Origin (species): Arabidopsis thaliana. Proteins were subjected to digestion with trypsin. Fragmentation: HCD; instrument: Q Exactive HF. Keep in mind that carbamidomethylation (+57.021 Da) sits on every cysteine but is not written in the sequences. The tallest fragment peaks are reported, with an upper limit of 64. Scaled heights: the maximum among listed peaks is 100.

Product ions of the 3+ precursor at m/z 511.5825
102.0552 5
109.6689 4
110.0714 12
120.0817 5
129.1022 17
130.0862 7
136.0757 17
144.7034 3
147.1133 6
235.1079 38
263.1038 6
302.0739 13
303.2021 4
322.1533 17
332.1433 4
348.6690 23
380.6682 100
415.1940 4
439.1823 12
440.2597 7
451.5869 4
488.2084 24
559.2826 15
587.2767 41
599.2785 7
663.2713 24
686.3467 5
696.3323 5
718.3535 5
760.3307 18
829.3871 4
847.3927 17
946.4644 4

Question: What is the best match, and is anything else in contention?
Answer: RDESVVEDYHGVK
Reliability: 99%

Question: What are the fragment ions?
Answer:
587.28 → b5
488.21 → b4
847.39 → y7
136.08 → Imm-Y
129.10 → y1-H2O
559.28 → a5
110.07 → Imm-H
130.09 → y1-NH3
440.26 → y4
147.11 → y1
718.35 → y6
686.35 → b6
102.06 → Imm-E
303.20 → y3
946.46 → y8
829.39 → y7-H2O
415.19 → y7-H2O^2

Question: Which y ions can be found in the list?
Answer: y1, y3, y4, y6, y7 and y8.

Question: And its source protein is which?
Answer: Prolyl endopeptidase (F14O10.2, Q9LN30), residues 18 to 30 (shared; other genes: 2).